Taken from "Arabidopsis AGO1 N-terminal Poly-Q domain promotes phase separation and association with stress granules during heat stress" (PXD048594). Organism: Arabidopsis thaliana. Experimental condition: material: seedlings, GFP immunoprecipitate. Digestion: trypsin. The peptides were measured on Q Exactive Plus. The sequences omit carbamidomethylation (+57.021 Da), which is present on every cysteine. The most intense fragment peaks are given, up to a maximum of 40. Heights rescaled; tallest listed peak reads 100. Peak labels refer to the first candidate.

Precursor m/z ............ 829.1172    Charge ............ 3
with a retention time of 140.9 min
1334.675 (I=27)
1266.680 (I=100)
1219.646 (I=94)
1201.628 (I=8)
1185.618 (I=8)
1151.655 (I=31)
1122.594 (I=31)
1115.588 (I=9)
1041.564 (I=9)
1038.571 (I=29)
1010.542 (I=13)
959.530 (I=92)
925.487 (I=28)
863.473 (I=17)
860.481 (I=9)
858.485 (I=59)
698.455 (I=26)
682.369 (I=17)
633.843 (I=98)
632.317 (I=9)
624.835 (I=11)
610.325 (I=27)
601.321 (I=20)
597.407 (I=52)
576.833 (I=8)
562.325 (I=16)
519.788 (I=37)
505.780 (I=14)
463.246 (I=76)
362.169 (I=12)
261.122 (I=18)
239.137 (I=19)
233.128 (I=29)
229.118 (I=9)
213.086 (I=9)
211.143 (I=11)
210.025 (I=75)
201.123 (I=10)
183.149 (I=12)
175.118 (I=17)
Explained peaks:
y1+ +R: 175.118
y5+: 597.407
y6+ +T: 698.455
y7+ +C: 858.485
y8+ +T: 959.530
y9+ +Y: 1122.594
y10+ +P: 1219.646
y10++: 610.325
y11+ +D: 1334.675
y17++: 1041.564
b7+: 925.487
b7++: 463.246
b8+ +L: 1038.571
b8++: 519.788
b9+ +I: 1151.655
b10+ +D: 1266.680
b10++: 633.843
b11++ +P: 682.369
y10-H2O+: 1201.628
y10-H2O++: 601.321
b2-H2O+: 239.137
b10-H2O++: 624.835
int(PL-CO): 183.149
int(LD-CO): 201.123
int(PL): 211.143
int(DP): 213.086
int(LD): 229.118
int(PY-CO): 233.128
int(PY): 261.122
int(PYT): 362.169
What it could be:
  [Acetyl]-TLFHRLDLIDPYTCTPLIVR (confidence 0.99)
Chemical formula: C114H181N29O31S | Calculated mass: 2484.3199 Da | Bond coverage: 11 of 19 | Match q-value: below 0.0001 | Order taken from the database: T1-F3, H4-D7, P16-V19